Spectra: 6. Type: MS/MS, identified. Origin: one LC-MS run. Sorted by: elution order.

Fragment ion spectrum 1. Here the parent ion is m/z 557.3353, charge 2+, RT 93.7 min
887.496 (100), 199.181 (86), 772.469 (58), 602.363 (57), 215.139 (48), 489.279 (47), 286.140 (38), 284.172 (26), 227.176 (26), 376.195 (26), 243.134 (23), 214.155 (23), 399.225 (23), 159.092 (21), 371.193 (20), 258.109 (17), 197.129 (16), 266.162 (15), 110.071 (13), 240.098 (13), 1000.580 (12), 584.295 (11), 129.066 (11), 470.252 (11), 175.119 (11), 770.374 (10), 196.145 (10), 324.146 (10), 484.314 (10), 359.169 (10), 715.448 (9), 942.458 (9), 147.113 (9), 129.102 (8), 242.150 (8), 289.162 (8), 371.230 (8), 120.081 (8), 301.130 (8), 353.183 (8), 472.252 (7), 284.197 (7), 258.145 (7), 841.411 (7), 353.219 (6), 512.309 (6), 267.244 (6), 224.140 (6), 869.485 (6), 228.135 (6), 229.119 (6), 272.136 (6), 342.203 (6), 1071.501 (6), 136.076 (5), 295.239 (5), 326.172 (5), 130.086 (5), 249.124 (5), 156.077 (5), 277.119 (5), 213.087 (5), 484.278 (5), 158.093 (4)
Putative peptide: LLDGLILSGGR (almost certain)
Formula: C49H88N14O15 | Mass error: +0.6 ppm | Bonds covered: 9 of 10 | Taxon: Fusobacterium nucleatum | Neutral mass: 1112.656 Da
Assignments:
887.496 (100) (y9), 199.181 (86) (a2), 772.469 (58) (y8), 602.363 (57) (y6), 215.139 (48) (?), 489.279 (47) (y5), 286.140 (38) (internal LDG), 284.172 (26) (?), 227.176 (26) (b2), 376.195 (26) (y4), 243.134 (23) (?), 214.155 (23) (?), 399.225 (23) (b4), 159.092 (21) (?), 371.193 (20) (?), 258.109 (17) (?), 197.129 (16) (?), 266.162 (15) (?), 110.071 (13) (?), 240.098 (13) (?), 1000.580 (12) (y10), 584.295 (11) (?), 129.066 (11) (?), 470.252 (11) (?), 175.119 (11) (y1), 770.374 (10) (?), 196.145 (10) (?), 324.146 (10) (?), 484.314 (10) (a5), 359.169 (10) (y4-17), 715.448 (9) (y7), 942.458 (9) (?), 147.113 (9) (?), 129.102 (8) (?), 242.150 (8) (?), 289.162 (8) (y3), 371.230 (8) (a4), 120.081 (8) (?), 301.130 (8) (?), 353.183 (8) (?), 472.252 (7) (y5-17), 284.197 (7) (internal GLI), 258.145 (7) (internal LSG), 841.411 (7) (?), 353.219 (6) (?), 512.309 (6) (b5), 267.244 (6) (?), 224.140 (6) (?), 869.485 (6) (y9-18), 228.135 (6) (?), 229.119 (6) (internal LD), 272.136 (6) (y3-17), 342.203 (6) (b3), 1071.501 (6) (?), 136.076 (5) (?), 295.239 (5) (?), 326.172 (5) (?), 130.086 (5) (?), 249.124 (5) (?), 156.077 (5) (?), 277.119 (5) (?), 213.087 (5) (?), 484.278 (5) (?), 158.093 (4) (y1-17)
Probable second peptide in the scan: LEQIIETAWNWHK (3+), giving y1 = 147.113, b2 = 243.134, y2 = 284.172, b3 = 371.193, y3 = 470.252, b4 = 484.278, y4 = 584.295, y5 = 770.374, y6 = 841.411, y7 = 942.458, y8 = 1071.501

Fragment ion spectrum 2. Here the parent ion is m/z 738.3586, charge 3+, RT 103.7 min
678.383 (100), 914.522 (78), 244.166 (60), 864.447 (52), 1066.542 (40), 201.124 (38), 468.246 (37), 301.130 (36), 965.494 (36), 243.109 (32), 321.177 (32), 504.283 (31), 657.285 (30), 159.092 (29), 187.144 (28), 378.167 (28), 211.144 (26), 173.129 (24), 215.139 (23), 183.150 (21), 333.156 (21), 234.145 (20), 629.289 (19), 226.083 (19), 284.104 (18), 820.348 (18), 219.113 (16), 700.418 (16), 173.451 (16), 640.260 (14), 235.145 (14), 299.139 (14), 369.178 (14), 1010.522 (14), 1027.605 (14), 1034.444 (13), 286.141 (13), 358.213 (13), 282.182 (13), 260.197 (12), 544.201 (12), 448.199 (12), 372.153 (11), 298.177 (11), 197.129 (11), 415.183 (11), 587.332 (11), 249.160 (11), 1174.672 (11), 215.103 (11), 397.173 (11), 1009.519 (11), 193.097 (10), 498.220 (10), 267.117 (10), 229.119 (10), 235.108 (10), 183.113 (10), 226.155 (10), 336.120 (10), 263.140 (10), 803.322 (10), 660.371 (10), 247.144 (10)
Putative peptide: NQEDGIYVDITTGEPLFSSK (almost certain)
Formula: C97H149N23O36 | Mass error: +0.2 ppm | Bonds covered: 13 of 19 | Taxon: Fusobacterium nucleatum | Neutral mass: 2212.054 Da
Assignments:
678.383 (100) (y6), 914.522 (78) (?), 244.166 (60) (?), 864.447 (52) (y8), 1066.542 (40) (y10), 201.124 (38) (?), 468.246 (37) (y4), 301.130 (36) (?), 965.494 (36) (y9), 243.109 (32) (b2), 321.177 (32) (y3), 504.283 (31) (?), 657.285 (30) (b6), 159.092 (29) (?), 187.144 (28) (?), 378.167 (28) (internal YVD), 211.144 (26) (?), 173.129 (24) (?), 215.139 (23) (?), 183.150 (21) (?), 333.156 (21) (?), 234.145 (20) (y2), 629.289 (19) (a6), 226.083 (19) (b2-17), 284.104 (18) (?), 820.348 (18) (b7), 219.113 (16) (?), 700.418 (16) (?), 173.451 (16) (?), 640.260 (14) (b6-17), 235.145 (14) (?), 299.139 (14) (?), 369.178 (14) (?), 1010.522 (14) (?), 1027.605 (14) (?), 1034.444 (13) (b9), 286.141 (13) (internal DGI), 358.213 (13) (internal PLF), 282.182 (13) (?), 260.197 (12) (?), 544.201 (12) (b5), 448.199 (12) (?), 372.153 (11) (b3), 298.177 (11) (?), 197.129 (11) (?), 415.183 (11) (internal EDGI), 587.332 (11) (?), 249.160 (11) (?), 1174.672 (11) (?), 215.103 (11) (?), 397.173 (11) (?), 1009.519 (11) (?), 193.097 (10) (?), 498.220 (10) (?), 267.117 (10) (?), 229.119 (10) (?), 235.108 (10) (?), 183.113 (10) (?), 226.155 (10) (?), 336.120 (10) (?), 263.140 (10) (?), 803.322 (10) (b7-17), 660.371 (10) (y6-18), 247.144 (10) (?)

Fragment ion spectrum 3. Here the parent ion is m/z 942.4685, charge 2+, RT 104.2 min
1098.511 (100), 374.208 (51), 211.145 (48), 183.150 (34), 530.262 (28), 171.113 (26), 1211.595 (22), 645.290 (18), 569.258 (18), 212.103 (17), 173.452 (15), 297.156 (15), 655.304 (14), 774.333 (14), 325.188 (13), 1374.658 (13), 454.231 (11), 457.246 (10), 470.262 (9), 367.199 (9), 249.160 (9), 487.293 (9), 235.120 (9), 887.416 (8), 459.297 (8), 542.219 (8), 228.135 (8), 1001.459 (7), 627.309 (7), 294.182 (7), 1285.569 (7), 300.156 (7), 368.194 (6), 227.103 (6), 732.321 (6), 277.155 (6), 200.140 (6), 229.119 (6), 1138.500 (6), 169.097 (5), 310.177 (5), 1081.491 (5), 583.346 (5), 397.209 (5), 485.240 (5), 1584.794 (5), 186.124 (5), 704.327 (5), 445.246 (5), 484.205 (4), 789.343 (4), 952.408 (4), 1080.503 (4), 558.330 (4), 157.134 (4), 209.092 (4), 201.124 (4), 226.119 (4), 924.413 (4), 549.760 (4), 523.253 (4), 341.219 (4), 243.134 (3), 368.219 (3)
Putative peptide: AVEPLYLPNIEDYGYK (highly likely)
Formula: C89H130N18O27 | Mass error: -6.8 ppm | Bonds covered: 13 of 15 | Taxon: Fusobacterium nucleatum | Neutral mass: 1882.922 Da
Assignments:
1098.511 (100) (y9), 374.208 (51) (internal PLY), 211.145 (48) (?), 183.150 (34) (?), 530.262 (28) (y4), 171.113 (26) (b2), 1211.595 (22) (y10), 645.290 (18) (y5), 569.258 (18) (internal PNIED), 212.103 (17) (?), 173.452 (15) (?), 297.156 (15) (?), 655.304 (14) (?), 774.333 (14) (y6), 325.188 (13) (internal LPN), 1374.658 (13) (y11), 454.231 (11) (internal PNIE), 457.246 (10) (?), 470.262 (9) (?), 367.199 (9) (y3), 249.160 (9) (?), 487.293 (9) (internal PLYL), 235.120 (9) (?), 887.416 (8) (y7), 459.297 (8) (?), 542.219 (8) (?), 228.135 (8) (?), 1001.459 (7) (y8), 627.309 (7) (?), 294.182 (7) (?), 1285.569 (7) (?), 300.156 (7) (b3), 368.194 (6) (?), 227.103 (6) (?), 732.321 (6) (internal PNIEDY), 277.155 (6) (?), 200.140 (6) (?), 229.119 (6) (?), 1138.500 (6) (?), 169.097 (5) (?), 310.177 (5) (y2), 1081.491 (5) (y9-17), 583.346 (5) (?), 397.209 (5) (b4), 485.240 (5) (?), 1584.794 (5) (y13), 186.124 (5) (?), 704.327 (5) (?), 445.246 (5) (?), 484.205 (4) (?), 789.343 (4) (?), 952.408 (4) (?), 1080.503 (4) (y9-18), 558.330 (4) (?), 157.134 (4) (?), 209.092 (4) (?), 201.124 (4) (?), 226.119 (4) (?), 924.413 (4) (?), 549.760 (4) (y9(2+)), 523.253 (4) (?), 341.219 (4) (?), 243.134 (3) (?), 368.219 (3) (?)

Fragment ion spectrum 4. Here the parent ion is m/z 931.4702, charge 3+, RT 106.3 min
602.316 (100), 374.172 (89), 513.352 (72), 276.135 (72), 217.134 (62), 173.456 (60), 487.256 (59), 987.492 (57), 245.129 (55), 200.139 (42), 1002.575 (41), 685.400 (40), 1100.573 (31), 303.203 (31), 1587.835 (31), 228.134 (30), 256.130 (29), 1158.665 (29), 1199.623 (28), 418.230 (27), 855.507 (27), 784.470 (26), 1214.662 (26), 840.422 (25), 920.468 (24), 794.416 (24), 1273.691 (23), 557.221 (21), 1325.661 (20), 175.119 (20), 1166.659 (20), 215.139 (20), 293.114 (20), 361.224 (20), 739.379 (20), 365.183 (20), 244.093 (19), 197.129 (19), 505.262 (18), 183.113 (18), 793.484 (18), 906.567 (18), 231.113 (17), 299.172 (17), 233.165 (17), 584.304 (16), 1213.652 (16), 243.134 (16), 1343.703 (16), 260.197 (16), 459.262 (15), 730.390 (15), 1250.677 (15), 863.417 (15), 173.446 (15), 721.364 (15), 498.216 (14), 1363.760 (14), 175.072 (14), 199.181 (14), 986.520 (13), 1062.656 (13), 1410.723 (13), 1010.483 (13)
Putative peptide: AGFIPTNEDLM(ox)TNVDGVFAVGDIRPK (highly likely)
Formula: C123H194N32O40S | Mass error: +1.3 ppm | Bonds covered: 8 of 25 | Taxon: Fusobacterium nucleatum | Neutral mass: 2791.389 Da
Assignments:
602.316 (100) (?), 374.172 (89) (?), 513.352 (72) (y4), 276.135 (72) (b3), 217.134 (62) (?), 173.456 (60) (?), 487.256 (59) (?), 987.492 (57) (?), 245.129 (55) (?), 200.139 (42) (?), 1002.575 (41) (y9), 685.400 (40) (y6), 1100.573 (31) (?), 303.203 (31) (?), 1587.835 (31) (?), 228.134 (30) (internal AVG), 256.130 (29) (?), 1158.665 (29) (y11), 1199.623 (28) (?), 418.230 (27) (?), 855.507 (27) (y8), 784.470 (26) (y7), 1214.662 (26) (?), 840.422 (25) (?), 920.468 (24) (?), 794.416 (24) (?), 1273.691 (23) (y12), 557.221 (21) (internal PTNED), 1325.661 (20) (?), 175.119 (20) (?), 1166.659 (20) (?), 215.139 (20) (?), 293.114 (20) (?), 361.224 (20) (?), 739.379 (20) (?), 365.183 (20) (?), 244.093 (19) (?), 197.129 (19) (?), 505.262 (18) (?), 183.113 (18) (?), 793.484 (18) (?), 906.567 (18) (?), 231.113 (17) (?), 299.172 (17) (?), 233.165 (17) (?), 584.304 (16) (?), 1213.652 (16) (?), 243.134 (16) (?), 1343.703 (16) (?), 260.197 (16) (?), 459.262 (15) (internal FIPT), 730.390 (15) (?), 1250.677 (15) (?), 863.417 (15) (?), 173.446 (15) (?), 721.364 (15) (?), 498.216 (14) (?), 1363.760 (14) (?), 175.072 (14) (?), 199.181 (14) (?), 986.520 (13) (?), 1062.656 (13) (?), 1410.723 (13) (?), 1010.483 (13) (?)
Probable second peptide in the scan: SSVPFELIFTHPSDGVK (2+), giving b2 = 175.072, y3 = 303.203, y4 = 418.230, y5 = 505.262, y6 = 602.316, y7 = 739.379, y8 = 840.422, y9 = 987.492, y10 = 1100.573, y11 = 1213.652

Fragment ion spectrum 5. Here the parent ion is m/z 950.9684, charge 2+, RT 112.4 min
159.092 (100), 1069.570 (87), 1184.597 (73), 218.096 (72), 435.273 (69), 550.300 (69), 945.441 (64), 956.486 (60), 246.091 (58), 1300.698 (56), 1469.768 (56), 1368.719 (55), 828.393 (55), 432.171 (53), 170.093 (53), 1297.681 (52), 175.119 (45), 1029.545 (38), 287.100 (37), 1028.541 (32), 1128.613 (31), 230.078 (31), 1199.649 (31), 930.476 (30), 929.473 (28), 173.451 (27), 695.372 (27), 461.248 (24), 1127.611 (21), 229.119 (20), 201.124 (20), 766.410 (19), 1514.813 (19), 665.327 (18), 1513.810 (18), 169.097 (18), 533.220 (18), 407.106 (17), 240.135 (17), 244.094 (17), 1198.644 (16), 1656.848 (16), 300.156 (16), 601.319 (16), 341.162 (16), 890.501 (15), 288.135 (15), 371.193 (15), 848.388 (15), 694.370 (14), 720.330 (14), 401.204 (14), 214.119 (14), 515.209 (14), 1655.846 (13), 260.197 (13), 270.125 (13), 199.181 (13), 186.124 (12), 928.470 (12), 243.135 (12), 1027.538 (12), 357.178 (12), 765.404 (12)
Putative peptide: NMWTALDIKYDDFIR (almost certain)
Formula: C87H129N21O25S | Mass error: +1.7 ppm | Bonds covered: 12 of 14 | Taxon: Fusobacterium nucleatum | Neutral mass: 1899.922 Da
Assignments:
159.092 (100) (immonium W), 1069.570 (87) (y8), 1184.597 (73) (y9), 218.096 (72) (a2), 435.273 (69) (y3), 550.300 (69) (y4), 945.441 (64) (?), 956.486 (60) (y7), 246.091 (58) (b2), 1300.698 (56) (?), 1469.768 (56) (y12), 1368.719 (55) (y11), 828.393 (55) (y6), 432.171 (53) (b3), 170.093 (53) (?), 1297.681 (52) (y10), 175.119 (45) (y1), 1029.545 (38) (?), 287.100 (37) (?), 1028.541 (32) (?), 1128.613 (31) (?), 230.078 (31) (?), 1199.649 (31) (?), 930.476 (30) (?), 929.473 (28) (?), 173.451 (27) (?), 695.372 (27) (?), 461.248 (24) (?), 1127.611 (21) (?), 229.119 (20) (internal LD), 201.124 (20) (internal LD-28), 766.410 (19) (?), 1514.813 (19) (?), 665.327 (18) (y5), 1513.810 (18) (?), 169.097 (18) (?), 533.220 (18) (b4), 407.106 (17) (?), 240.135 (17) (?), 244.094 (17) (?), 1198.644 (16) (?), 1656.848 (16) (y13 iso1), 300.156 (16) (internal ALD), 601.319 (16) (?), 341.162 (16) (?), 890.501 (15) (?), 288.135 (15) (internal WT), 371.193 (15) (?), 848.388 (15) (?), 694.370 (14) (?), 720.330 (14) (?), 401.204 (14) (internal TALD), 214.119 (14) (?), 515.209 (14) (b4-18), 1655.846 (13) (y13), 260.197 (13) (?), 270.125 (13) (internal WT-18), 199.181 (13) (?), 186.124 (12) (?), 928.470 (12) (?), 243.135 (12) (?), 1027.538 (12) (?), 357.178 (12) (?), 765.404 (12) (?)

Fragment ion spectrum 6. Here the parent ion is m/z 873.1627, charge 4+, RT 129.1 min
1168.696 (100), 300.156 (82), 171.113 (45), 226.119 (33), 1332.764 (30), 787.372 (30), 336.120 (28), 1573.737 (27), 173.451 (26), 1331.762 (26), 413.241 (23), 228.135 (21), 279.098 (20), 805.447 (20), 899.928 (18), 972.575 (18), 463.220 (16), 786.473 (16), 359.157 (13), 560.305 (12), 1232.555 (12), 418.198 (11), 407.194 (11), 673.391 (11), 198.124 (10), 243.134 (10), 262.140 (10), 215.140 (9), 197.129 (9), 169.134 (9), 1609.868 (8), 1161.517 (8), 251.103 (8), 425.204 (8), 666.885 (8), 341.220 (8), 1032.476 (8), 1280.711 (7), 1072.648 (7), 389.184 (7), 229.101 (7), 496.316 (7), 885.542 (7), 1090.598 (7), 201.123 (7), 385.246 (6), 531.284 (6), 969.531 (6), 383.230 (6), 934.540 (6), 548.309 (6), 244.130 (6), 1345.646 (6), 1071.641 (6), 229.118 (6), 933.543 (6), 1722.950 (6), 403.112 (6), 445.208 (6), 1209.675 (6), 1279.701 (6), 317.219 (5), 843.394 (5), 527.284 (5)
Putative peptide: VQIFDTLMDLDDDGIPQPMLAESWERPDDK (highly likely)
Formula: C152H233N37O53S2 | Mass error: +2.9 ppm | Bonds covered: 9 of 29 | Taxon: Fusobacterium nucleatum | Neutral mass: 3488.622 Da
Assignments:
1168.696 (100) (?), 300.156 (82) (?), 171.113 (45) (?), 226.119 (33) (?), 1332.764 (30) (?), 787.372 (30) (y13(2+)), 336.120 (28) (?), 1573.737 (27) (y13), 173.451 (26) (?), 1331.762 (26) (?), 413.241 (23) (?), 228.135 (21) (b2), 279.098 (20) (?), 805.447 (20) (?), 899.928 (18) (y15(2+)), 972.575 (18) (?), 463.220 (16) (?), 786.473 (16) (?), 359.157 (13) (y3-18), 560.305 (12) (?), 1232.555 (12) (y10), 418.198 (11) (?), 407.194 (11) (?), 673.391 (11) (?), 198.124 (10) (?), 243.134 (10) (?), 262.140 (10) (y2), 215.140 (9) (?), 197.129 (9) (?), 169.134 (9) (?), 1609.868 (8) (?), 1161.517 (8) (y9), 251.103 (8) (?), 425.204 (8) (?), 666.885 (8) (?), 341.220 (8) (b3), 1032.476 (8) (y8), 1280.711 (7) (?), 1072.648 (7) (?), 389.184 (7) (?), 229.101 (7) (y4-17(2+)), 496.316 (7) (?), 885.542 (7) (?), 1090.598 (7) (?), 201.123 (7) (?), 385.246 (6) (?), 531.284 (6) (?), 969.531 (6) (?), 383.230 (6) (?), 934.540 (6) (?), 548.309 (6) (?), 244.130 (6) (y2-18), 1345.646 (6) (y11), 1071.641 (6) (?), 229.118 (6) (?), 933.543 (6) (?), 1722.950 (6) (?), 403.112 (6) (?), 445.208 (6) (?), 1209.675 (6) (?), 1279.701 (6) (?), 317.219 (5) (?), 843.394 (5) (?), 527.284 (5) (?)
Probable second peptide in the scan: GIEIYPVSVLLNEGLK (2+), giving b2 = 171.113, b3 = 300.156, y3 = 317.219, b4 = 413.241, y5 = 560.305, y6 = 673.391, y7 = 786.473, y8 = 885.542, y9 = 972.575, y10 = 1071.641, y11 = 1168.696, y12 = 1331.762

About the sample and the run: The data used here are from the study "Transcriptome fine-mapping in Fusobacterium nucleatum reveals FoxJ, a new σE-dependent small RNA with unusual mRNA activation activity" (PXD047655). The sample material stems from Fusobacterium nucleatum subsp. nucleatum ATCC 23726. The study maps transcript 5' and 3' ends in Fusobacterium nucleatum and characterises FoxJ, a sigma E-dependent small RNA. Proteomics compared cells overexpressing FoxJ from a plasmid with empty-plasmid controls, by analysis of an excised SDS gel band and by label-free total proteome analysis. Recorded for this sample: strain: ATCC 23726; material: cells; genome: NZ_CP028109.1. The protease here was trypsin. Precursors were fragmented using HCD; instrument: Orbitrap Fusion.